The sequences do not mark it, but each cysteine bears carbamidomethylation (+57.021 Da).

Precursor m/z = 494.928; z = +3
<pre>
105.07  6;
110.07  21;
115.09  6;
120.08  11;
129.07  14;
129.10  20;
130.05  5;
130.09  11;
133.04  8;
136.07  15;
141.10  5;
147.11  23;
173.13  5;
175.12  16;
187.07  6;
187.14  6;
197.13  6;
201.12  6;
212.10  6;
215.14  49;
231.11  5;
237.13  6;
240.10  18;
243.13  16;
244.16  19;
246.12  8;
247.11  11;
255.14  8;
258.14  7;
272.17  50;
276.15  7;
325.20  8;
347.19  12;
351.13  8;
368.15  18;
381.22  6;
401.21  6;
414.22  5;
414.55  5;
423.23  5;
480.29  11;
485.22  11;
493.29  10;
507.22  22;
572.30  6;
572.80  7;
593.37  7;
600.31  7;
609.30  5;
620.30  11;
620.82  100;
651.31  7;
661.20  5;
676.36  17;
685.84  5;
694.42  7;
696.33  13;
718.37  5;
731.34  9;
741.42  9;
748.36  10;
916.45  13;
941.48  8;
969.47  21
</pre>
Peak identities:
620.82 y11^2+
272.17 y2
215.14 a2
243.13 b2
175.12 y1
136.07 imm(Y)
916.45 y8
493.29 internal PARPA
748.36 y6
325.20 internal PAR
255.14 y2-NH3
572.80 y10^2+ M+1
651.31 y5
572.30 y10^2+
401.21 y3
414.55 y11^3+ M+1
414.22 y11^3+
Putative peptide: LEPARPAPSYEPR
Certainty: high, 99%
Mods: none
Elemental formula: C66H103N19O20
Calculated monoisotopic mass: 1481.7627 Da
Share of listed intensity explained: 41%
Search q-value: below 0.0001
Precursor neutral mass: 1481.762 Da
Likely co-fragmented peptide: CPCGEGETLVHPK [z=3] - y1 147.11, y2 244.16, y3 381.22, y4 480.29, y5 593.37, b6 661.20, y6 694.42

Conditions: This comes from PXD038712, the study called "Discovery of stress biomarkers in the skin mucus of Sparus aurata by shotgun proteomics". The sample comes from Sparus aurata. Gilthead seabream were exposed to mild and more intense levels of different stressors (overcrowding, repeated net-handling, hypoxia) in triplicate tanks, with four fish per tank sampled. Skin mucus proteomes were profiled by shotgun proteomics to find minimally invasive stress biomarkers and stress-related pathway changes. Recorded for this sample: material: skin mucus; treatment: hypoxia. Protease for the digest: trypsin. Instrument used: Q Exactive.